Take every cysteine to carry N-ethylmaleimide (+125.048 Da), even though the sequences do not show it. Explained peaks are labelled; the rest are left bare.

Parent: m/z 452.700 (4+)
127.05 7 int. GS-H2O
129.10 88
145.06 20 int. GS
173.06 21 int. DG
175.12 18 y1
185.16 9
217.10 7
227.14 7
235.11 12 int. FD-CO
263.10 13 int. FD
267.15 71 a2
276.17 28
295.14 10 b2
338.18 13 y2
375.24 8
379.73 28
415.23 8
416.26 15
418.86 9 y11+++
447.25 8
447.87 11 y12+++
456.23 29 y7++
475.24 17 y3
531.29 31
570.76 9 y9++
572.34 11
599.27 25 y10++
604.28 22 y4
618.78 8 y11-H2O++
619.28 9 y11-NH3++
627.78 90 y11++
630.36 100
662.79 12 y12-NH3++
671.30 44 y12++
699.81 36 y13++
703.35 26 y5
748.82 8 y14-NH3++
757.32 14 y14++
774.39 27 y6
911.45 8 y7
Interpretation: FFDGSGGNDHAVEHYR (99%)
Calculated mass: 1806.7710 Da | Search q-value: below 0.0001 | Organism: Drosophila melanogaster | Neutral mass: 1806.771 Da

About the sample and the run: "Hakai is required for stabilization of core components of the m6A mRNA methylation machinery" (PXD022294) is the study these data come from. Taxon: Drosophila melanogaster. Conditions of this sample: strain: S2R+; material: cells; genotype: control knockdown (lacZ dsRNA). enzyme=trypsin. Spectra were acquired by HCD fragmentation; the instrument was Q Exactive Plus.